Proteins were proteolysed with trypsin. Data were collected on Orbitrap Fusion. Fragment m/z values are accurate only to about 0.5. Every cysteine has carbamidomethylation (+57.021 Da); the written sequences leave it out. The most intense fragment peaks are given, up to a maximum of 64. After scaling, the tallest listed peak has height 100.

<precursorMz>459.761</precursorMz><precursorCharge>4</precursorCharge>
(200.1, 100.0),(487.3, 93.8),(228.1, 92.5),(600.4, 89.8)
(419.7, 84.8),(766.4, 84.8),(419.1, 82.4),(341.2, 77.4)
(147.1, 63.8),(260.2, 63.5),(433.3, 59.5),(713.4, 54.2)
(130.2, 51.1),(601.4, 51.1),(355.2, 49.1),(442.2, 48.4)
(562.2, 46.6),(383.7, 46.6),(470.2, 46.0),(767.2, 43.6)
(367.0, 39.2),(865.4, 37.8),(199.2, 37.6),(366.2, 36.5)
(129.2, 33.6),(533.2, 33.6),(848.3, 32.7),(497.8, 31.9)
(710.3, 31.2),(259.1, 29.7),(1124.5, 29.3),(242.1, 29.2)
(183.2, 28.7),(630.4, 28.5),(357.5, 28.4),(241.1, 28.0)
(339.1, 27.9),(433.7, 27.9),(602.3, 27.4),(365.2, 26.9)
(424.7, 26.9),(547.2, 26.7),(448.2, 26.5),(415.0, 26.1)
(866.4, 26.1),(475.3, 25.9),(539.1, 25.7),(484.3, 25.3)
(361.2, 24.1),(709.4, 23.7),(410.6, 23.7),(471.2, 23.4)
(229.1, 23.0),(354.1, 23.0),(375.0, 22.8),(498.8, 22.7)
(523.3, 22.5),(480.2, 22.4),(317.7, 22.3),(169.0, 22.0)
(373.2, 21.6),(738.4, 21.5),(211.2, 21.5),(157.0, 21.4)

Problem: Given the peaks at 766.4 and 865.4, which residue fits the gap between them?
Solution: Difference 99.0, in line with valine (V) (residue mass 99.1).

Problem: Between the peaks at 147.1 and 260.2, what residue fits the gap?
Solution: The interval measures 113.1 and matches leucine or isoleucine (L/I), residue mass 113.1.

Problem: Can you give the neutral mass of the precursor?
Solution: 1835.015 Da, found by subtracting 1.00728 from the m/z and multiplying the difference by 4.

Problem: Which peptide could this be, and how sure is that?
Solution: KVHESQGVEELINLIK - 0.99

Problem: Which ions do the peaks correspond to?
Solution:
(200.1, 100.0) a2,(487.3, 93.8) y4,(228.1, 92.5) b2,(600.4, 89.8) y5
(419.7, 84.8) ?,(766.4, 84.8) b7,(419.1, 82.4) ?,(341.2, 77.4) ?
(147.1, 63.8) y1,(260.2, 63.5) y2,(433.3, 59.5) b8^2,(713.4, 54.2) y6
(130.2, 51.1) ?,(601.4, 51.1) ?,(355.2, 49.1) y3-H2O or b6^2,(442.2, 48.4) ?
(562.2, 46.6) b10^2,(383.7, 46.6) b7^2,(470.2, 46.0) ?,(767.2, 43.6) b7 13C
(367.0, 39.2) ?,(865.4, 37.8) b8,(199.2, 37.6) ?,(366.2, 36.5) ?
(129.2, 33.6) ?,(533.2, 33.6) ?,(848.3, 32.7) ?,(497.8, 31.9) b9^2
(710.3, 31.2) ?,(259.1, 29.7) ?,(1124.5, 29.3) ?,(242.1, 29.2) y2-H2O
(183.2, 28.7) b3^2,(630.4, 28.5) ?,(357.5, 28.4) y6^2,(241.1, 28.0) ?
(339.1, 27.9) ?,(433.7, 27.9) ?,(602.3, 27.4) ?,(365.2, 26.9) b3
(424.7, 26.9) ?,(547.2, 26.7) ?,(448.2, 26.5) ?,(415.0, 26.1) ?
(866.4, 26.1) b8 13C,(475.3, 25.9) ?,(539.1, 25.7) ?,(484.3, 25.3) ?
(361.2, 24.1) ?,(709.4, 23.7) b6,(410.6, 23.7) ?,(471.2, 23.4) ?
(229.1, 23.0) ?,(354.1, 23.0) ?,(375.0, 22.8) ?,(498.8, 22.7) ?
(523.3, 22.5) ?,(480.2, 22.4) ?,(317.7, 22.3) ?,(169.0, 22.0) ?
(373.2, 21.6) y3,(738.4, 21.5) a7,(211.2, 21.5) b2-NH3,(157.0, 21.4) ?

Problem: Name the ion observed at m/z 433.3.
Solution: The signal at m/z 433.3 corresponds to b8^2, namely the first 8 residues (KVHESQGV), charge 2+.

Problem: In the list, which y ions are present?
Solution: y1, y2, y3, y4, y5 and y6.

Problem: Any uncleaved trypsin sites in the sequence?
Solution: 1; cleavage was missed after K1.

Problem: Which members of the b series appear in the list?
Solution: b2, b3, b6, b7, b8, b9 and b10.